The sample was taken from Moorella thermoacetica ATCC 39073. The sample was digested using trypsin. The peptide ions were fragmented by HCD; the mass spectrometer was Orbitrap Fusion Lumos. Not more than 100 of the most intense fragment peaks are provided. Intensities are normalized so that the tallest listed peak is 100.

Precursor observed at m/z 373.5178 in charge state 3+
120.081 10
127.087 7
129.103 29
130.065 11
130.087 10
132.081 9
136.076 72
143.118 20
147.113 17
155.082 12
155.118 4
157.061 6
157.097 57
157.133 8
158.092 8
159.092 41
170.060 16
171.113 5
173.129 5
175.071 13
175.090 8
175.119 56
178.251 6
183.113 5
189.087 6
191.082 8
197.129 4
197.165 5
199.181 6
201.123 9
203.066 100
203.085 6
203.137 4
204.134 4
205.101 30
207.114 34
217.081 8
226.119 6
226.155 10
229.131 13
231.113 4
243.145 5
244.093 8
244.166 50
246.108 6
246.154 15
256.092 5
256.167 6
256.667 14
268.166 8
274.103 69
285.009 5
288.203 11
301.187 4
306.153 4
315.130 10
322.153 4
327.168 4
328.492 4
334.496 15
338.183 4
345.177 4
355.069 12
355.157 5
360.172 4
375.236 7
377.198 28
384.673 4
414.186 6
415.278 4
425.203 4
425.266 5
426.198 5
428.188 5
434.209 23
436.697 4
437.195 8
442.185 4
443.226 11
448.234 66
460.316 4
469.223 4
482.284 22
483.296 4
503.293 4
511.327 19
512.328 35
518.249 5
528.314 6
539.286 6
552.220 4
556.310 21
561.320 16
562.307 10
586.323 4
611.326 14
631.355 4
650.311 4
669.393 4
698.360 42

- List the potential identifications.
  AYWSEGHLR [confident]

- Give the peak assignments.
  Y immonium 136.08
y1-NH3 158.09
W immonium 159.09
y1 175.12
a2 207.11
int(SEG-H2O) 256.09
int(SEG) 274.10
y2 288.20
y3 425.27
y7-NH3²⁺ 434.21
y4 482.28
y5 611.33
y6 698.36

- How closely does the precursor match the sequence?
  Error +1.0 ppm vs. calculated m/z 373.5174.

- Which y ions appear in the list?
  y1, y2, y3, y4, y5 and y6.

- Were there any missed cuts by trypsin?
  No.